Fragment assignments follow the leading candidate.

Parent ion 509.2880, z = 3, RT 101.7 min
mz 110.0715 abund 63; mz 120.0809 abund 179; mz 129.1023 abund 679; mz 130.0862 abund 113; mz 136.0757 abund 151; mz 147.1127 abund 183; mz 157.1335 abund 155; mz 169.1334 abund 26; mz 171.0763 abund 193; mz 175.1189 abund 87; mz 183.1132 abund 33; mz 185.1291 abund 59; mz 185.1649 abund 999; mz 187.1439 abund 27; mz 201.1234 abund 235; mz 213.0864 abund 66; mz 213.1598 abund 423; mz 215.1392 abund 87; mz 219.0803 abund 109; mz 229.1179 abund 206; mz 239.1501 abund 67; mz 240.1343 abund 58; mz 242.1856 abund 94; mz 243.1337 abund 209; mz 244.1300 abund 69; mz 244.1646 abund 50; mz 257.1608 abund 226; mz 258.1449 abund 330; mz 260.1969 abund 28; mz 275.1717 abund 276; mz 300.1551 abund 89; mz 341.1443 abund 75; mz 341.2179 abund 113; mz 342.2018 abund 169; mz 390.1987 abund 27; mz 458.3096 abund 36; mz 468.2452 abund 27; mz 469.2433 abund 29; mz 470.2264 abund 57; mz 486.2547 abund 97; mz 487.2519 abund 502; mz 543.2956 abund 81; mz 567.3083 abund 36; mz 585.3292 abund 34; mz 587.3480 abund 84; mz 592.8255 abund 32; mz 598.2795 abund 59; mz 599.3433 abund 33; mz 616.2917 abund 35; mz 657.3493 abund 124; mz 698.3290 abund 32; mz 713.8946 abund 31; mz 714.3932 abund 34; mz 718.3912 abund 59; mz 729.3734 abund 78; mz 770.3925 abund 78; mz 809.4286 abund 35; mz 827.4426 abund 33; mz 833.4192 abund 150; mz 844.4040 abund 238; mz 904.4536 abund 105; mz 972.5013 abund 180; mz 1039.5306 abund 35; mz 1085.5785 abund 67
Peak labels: 147.11 is y1; 275.17 is y2; 390.20 is y3; 487.25 is y4; 244.13 is y4++; 616.29 is y5; 729.37 is y6; 844.40 is y7; 972.50 is y8; 1085.58 is y9; 543.30 is y9++; 592.83 is y10++; 657.35 is y11++; 713.89 is y12++; 213.16 is b2; 342.20 is b3; 129.10 is y1-H2O; 130.09 is y1-NH3; 257.16 is y2-H2O; 258.14 is y2-NH3; 469.24 is y4-H2O; 470.23 is y4-NH3; 598.28 is y5-H2O; 185.16 is a2; 201.12 is internal EV-CO; 213.09 is internal PD; 215.14 is internal LE-CO; 229.12 is internal EV; 242.19 is internal IK; 243.13 is internal LE; 341.14 is internal PDQ; 486.25 is internal KDLE; 714.39 is y12++ 13C
Likeliest peptide: VLEVIKDLEPDQK
ID confidence: 0.99
Elemental formula: C68H116N16O23
Matched intensity: 73%
Bond coverage: 12 of 12
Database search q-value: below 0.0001
From protein: Prefoldin subunit 2 (pfd-2, Q9N5M2)
Protein positions: 51-63
Precursor neutral mass: 1524.842 Da

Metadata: Sample origin: Caenorhabditis elegans. The sample: material: whole animals, neuronal proteins labelled by TurboID; genotype: pan-neuronal pkc-1(A160E) gain of function; pan-neuronal TurboID; time: young adult; extract: streptavidin-enriched proteins, total peptides. Digest: trypsin. These are HCD spectra acquired on Q Exactive HF.